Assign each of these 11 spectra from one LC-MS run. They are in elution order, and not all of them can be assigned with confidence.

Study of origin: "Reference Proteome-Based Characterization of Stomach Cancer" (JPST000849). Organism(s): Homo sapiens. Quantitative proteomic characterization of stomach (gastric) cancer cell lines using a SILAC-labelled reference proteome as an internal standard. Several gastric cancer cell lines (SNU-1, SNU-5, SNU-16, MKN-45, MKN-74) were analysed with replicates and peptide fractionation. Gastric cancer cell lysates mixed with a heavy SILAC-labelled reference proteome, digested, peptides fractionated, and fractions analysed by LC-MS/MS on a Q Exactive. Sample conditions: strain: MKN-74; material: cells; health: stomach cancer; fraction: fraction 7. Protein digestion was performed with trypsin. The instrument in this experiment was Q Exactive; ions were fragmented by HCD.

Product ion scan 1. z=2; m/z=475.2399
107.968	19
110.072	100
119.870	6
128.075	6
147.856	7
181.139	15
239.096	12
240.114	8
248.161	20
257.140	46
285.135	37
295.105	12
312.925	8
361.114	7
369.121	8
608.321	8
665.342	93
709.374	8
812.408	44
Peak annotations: 181.139: y1 +R(+6.02), 608.321: y6, 665.342: y7 +G, 812.408: y8 +F, 285.135: b2 +HF, 257.140: a2, 110.072: immonium H
Peptide call: HFGAGGNQR(+6.02) (99%)
Molecular formula: C33[13C]6H58N16O12; Calculated monoisotopic mass: 948.4621 Da; Backbone bonds with an ion: 4 of 8

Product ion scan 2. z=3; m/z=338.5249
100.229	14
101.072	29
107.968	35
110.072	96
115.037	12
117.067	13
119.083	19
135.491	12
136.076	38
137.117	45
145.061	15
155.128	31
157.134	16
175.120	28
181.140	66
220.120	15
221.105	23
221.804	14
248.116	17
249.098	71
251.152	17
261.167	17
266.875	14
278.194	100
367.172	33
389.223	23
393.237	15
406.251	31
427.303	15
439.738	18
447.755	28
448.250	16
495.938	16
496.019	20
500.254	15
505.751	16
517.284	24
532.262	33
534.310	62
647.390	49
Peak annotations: 181.140: y1 +R(+6.02), 278.194: y2 +P, 406.251: y3 +Q, 534.310: y4 +Q, 647.390: y5 +I, 367.172: b3 +TQH, 261.167: y2-NH3, 389.223: y3-NH3, 517.284: y4-NH3, 448.250: y7-NH3++, 251.152: internal-HI, 101.072: immonium Q, 110.072: immonium H
Peptide call: TQHIQQPR(+6.02) (99%)
Molecular formula: C36[13C]6H70N16O13; Calculated monoisotopic mass: 1012.5510 Da; Backbone bonds with an ion: 5 of 7

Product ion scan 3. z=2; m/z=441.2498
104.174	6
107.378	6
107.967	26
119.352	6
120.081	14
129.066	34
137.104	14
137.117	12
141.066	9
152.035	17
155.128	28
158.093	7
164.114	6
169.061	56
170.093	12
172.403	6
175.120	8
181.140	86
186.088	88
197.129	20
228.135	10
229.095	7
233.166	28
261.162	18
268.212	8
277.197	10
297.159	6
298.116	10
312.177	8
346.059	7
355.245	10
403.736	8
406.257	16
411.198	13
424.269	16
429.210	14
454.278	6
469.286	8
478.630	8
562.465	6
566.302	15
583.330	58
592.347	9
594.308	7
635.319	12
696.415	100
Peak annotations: 155.128: y1 +K(+8.01), 268.212: y2 +I, 355.245: y3 +S, 469.286: y4 +N, 583.330: y5 +N, 696.415: y6 +I, 186.088: b2 +GQ, 137.117: y1-H2O, 566.302: y5-NH3, 403.736: y7-H2O++, 169.061: b2-NH3, 158.093: a2, 228.135: internal-IN, 229.095: internal-NN, 429.210: internal-INNS
Peptide call: GQINNSIK(+8.01) (99%)
Molecular formula: C30[13C]6H64N10[15N]2O13; Calculated monoisotopic mass: 880.4858 Da; Backbone bonds with an ion: 6 of 7

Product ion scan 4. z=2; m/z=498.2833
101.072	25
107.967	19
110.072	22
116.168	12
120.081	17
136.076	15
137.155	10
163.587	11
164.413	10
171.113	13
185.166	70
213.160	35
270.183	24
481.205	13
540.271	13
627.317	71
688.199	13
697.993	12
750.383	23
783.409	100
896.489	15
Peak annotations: 627.317: y6, 783.409: y8 +GV, 896.489: y9 +L, 213.160: b2 +VL, 270.183: b3 +G, 185.166: a2, 171.113: internal-LG, 101.072: immonium Q
Peptide call: VLGVSGSQSR(+6.02) (85%) or anything else (15%)
Molecular formula: C34[13C]6H72N14O15; Calculated monoisotopic mass: 994.5503 Da; Backbone bonds with an ion: 4 of 9

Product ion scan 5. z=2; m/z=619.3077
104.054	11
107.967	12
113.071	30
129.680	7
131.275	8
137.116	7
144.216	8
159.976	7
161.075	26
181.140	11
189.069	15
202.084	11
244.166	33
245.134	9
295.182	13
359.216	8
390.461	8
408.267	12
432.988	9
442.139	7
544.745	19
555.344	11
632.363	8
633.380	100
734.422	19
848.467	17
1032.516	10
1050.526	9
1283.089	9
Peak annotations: 181.140: y1 +R(+6.02), 295.182: y2 +N, 408.267: y3 +L, 633.380: y5 +PQ, 734.422: y6 +T, 848.467: y7 +N, 189.069: b2 +GM, 1032.516: y9-NH3, 161.075: a2, 202.084: internal-SN, 104.054: immonium M
Peptide call: GMSNNTPQLNR(+6.02) (99%)
Molecular formula: C42[13C]6H82N18O18S; Calculated monoisotopic mass: 1236.5976 Da; Backbone bonds with an ion: 7 of 10

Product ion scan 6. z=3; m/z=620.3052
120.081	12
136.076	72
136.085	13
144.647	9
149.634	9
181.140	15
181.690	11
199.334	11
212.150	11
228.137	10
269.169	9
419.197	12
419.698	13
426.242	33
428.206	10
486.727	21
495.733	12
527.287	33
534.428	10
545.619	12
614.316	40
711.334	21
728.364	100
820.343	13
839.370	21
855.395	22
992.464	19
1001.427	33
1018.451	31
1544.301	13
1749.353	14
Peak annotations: 181.140: y1 +R(+6.02), 426.242: y4 +GST, 527.287: y5 +T, 614.316: y6 +S, 728.364: y7 +N, 711.334: b7, 855.395: b9 +SG, 428.206: b9++, 1018.451: b10 +Y, 419.197: b9-H2O++, 1001.427: b10-NH3, 136.076: immonium Y
Peptide call: QSLTHGSSGYINSTGSTR(+6.02) (90%)
Molecular formula: C69[13C]6H121N25O30; Calculated monoisotopic mass: 1857.8912 Da; Backbone bonds with an ion: 8 of 17

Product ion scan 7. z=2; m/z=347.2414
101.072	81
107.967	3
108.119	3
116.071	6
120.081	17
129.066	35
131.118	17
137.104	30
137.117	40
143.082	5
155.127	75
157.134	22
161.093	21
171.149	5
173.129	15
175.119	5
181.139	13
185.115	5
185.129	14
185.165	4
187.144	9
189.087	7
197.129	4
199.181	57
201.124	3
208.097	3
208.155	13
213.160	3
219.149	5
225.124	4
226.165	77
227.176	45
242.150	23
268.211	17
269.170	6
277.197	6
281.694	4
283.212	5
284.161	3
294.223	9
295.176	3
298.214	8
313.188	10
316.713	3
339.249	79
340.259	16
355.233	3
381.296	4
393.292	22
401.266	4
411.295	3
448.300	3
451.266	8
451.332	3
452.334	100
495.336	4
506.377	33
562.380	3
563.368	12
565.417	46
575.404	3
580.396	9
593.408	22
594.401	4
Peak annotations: 155.127: y1 +K(+8.01), 226.165: y2 +A, 339.249: y3 +L, 452.334: y4 +I, 565.417: y5 +I, 283.212: y5++, 129.066: b2 +GA, 242.150: b3 +I, 355.233: b4 +I, 137.117: y1-H2O, 208.155: y2-H2O, 101.072: a2, 157.134: internal-AI-CO, 185.129: internal-AI, 199.181: internal-II-CO, 227.176: internal-II, 298.214: internal-AII, 340.259: internal-IIL, 411.295: internal-AIIL
Peptide call: GAIILAK(+8.01) (98%)
Molecular formula: C26[13C]6H60N6[15N]2O8; Calculated monoisotopic mass: 692.4676 Da; Backbone bonds with an ion: 5 of 6

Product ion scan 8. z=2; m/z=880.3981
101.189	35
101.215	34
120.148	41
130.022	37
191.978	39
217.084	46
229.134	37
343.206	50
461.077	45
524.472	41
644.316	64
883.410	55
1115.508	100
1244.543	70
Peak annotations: 343.206: y3 +TSK(+8.01), 644.316: y5 +WD, 1115.508: y9, 1244.543: y10 +E, 883.410: y7-NH3
Peptide call: VSEEAESQQQWDTSK(+8.01) (90%)
Molecular formula: C66[13C]6H110N18[15N]2O31; Calculated monoisotopic mass: 1758.7788 Da; Backbone bonds with an ion: 4 of 14

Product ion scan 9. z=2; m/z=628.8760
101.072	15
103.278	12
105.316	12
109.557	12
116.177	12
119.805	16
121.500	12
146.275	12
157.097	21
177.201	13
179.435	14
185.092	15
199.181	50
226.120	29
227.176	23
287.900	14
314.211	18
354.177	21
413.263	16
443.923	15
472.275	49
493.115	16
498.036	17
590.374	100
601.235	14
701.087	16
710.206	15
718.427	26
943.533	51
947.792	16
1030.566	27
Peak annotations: 590.374: y5, 718.427: y6 +Q, 943.533: y8 +PQ, 472.275: y8++, 1030.566: y9 +S, 227.176: b2 +LL, 314.211: b3 +S, 199.181: a2, 157.097: internal-SP-CO, 185.092: internal-SP, 226.120: internal-PQ, 354.177: internal-PQQ, 101.072: immonium Q
Peptide call: LLSPQQPALQR(+6.02) (70%) or anything else (30%)

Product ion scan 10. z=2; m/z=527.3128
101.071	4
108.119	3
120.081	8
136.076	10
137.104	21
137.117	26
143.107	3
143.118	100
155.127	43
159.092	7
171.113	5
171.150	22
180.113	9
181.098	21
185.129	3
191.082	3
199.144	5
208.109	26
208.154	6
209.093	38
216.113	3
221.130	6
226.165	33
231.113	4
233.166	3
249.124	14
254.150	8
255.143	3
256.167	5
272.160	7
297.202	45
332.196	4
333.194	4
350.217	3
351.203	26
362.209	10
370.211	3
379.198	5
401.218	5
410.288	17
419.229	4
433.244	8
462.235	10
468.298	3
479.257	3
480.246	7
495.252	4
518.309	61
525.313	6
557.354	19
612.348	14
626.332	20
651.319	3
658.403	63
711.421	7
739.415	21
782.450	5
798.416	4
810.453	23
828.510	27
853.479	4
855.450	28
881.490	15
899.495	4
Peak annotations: 155.127: y1 +K(+8.01), 226.165: y2 +A, 297.202: y3 +A, 410.288: y4 +I, 557.354: y5 +F, 658.403: y6 +T, 828.510: y8 +GI, 899.495: b9, 137.117: y1-H2O, 208.154: y2-H2O, 208.109: b2-H2O, 209.093: b2-NH3, 379.198: b4-NH3, 480.246: b5-NH3, 626.332: b6-H2O, 739.415: b7-H2O, 810.453: b8-H2O, 881.490: b9-H2O, 101.071: a1, 255.143: a3, 518.309: parent-H2O++, 143.118: internal-GI-CO, 171.113: internal-GI, 185.129: internal-IA, 221.130: internal-TF-CO, 231.113: internal-TF-H2O, 249.124: internal-TF, 254.150: internal-GIT-H2O, 256.167: internal-IAA, 272.160: internal-GIT, 332.196: internal-FIA, 362.209: internal-ITF, 419.229: internal-GITF, 433.244: internal-TFIA, 120.081: immonium F
Peptide call: QPGITFIAAK(+8.01) (99%)
Molecular formula: C43[13C]6H80N10[15N]2O13; Calculated monoisotopic mass: 1052.6110 Da; Backbone bonds with an ion: 7 of 9

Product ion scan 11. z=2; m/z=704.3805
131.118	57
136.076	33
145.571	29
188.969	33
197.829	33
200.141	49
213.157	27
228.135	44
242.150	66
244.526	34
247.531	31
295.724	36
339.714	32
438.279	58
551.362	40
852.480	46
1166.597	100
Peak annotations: 438.279: y4, 551.362: y5 +I, 852.480: y8 +DSV, 1166.597: y11 +QDA, 242.150: b2 +IQ
Peptide call: IQQDADSVITVGR(+6.02) (70%) or anything else (30%)